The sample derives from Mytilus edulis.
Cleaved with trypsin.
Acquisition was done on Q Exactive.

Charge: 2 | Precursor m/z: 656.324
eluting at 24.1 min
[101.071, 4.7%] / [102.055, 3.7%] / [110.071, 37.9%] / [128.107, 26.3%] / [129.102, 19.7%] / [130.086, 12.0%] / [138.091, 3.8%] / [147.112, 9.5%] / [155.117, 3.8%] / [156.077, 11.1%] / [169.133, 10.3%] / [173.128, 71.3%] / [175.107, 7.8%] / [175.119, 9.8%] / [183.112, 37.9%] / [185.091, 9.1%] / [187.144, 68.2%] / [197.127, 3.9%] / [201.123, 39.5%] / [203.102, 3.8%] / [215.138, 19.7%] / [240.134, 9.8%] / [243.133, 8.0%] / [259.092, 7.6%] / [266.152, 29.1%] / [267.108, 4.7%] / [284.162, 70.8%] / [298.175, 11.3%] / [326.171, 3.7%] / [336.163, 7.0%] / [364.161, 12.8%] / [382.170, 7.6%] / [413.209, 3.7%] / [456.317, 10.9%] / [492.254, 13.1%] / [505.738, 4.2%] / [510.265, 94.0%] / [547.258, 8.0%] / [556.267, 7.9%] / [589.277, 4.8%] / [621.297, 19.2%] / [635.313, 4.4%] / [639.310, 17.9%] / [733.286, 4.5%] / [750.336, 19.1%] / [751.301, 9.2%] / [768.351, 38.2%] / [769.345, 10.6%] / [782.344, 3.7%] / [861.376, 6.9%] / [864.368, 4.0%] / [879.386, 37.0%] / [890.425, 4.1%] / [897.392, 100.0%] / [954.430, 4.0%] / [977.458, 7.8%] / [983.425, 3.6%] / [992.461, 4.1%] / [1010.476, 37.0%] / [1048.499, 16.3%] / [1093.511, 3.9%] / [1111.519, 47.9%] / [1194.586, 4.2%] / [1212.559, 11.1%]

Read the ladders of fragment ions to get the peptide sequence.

The 2+ precursor ion, m/z 656.324, has neutral mass 1310.633 Da.

In the y series, reading runs from the C-terminus and begins at water plus a proton (19.018):
y1 147.112: +128.094 = K
y3 413.209: +266.097 = a gap that fits E + H (order open)
y4 510.265: +97.056 = P
y5 639.310: +129.045 = E
y6 768.351: +129.041 = E
y7 897.392: +129.041 = E
y8 1010.476: +113.084 = L/I
y9 1111.519: +101.043 = T
y10 1212.559: +101.040 = T
Gap from the last y ion to MH+: 99.08 = V

Sequence with mass gaps: VTTLEEEP<266.097>K. L = Leu or Ile.

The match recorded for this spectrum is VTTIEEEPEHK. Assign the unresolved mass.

266.097 = EH (calculated 266.102)
Total: 1310.635 Da calculated, 1310.633 Da from the precursor.

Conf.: high, 99%
What each peak is:
102.06 → imm. E
110.07 → imm. H
129.10 → y1-H2O
130.09 → y1-NH3
147.11 → y1
173.13 → a2
175.11 → int TT-CO
183.11 → b2-H2O
185.09 → int TT-H2O
187.14 → int TI-CO
197.13 → int TI-H2O
201.12 → b2
203.10 → int TT
215.14 → int TI
243.13 → int IE
259.09 → int EE
267.11 → int EH
284.16 → b3-H2O
364.16 → int PEH
413.21 → y3
492.25 → y4-H2O
505.74 → y8(2+)
510.27 → y4
547.26 → y9-H2O(2+)
556.27 → y9(2+)
621.30 → y5-H2O
639.31 → y5
750.34 → y6-H2O
768.35 → y6
879.39 → y7-H2O
897.39 → y7
992.46 → y8-H2O
1010.48 → y8
1093.51 → y9-H2O
1111.52 → y9
1212.56 → y10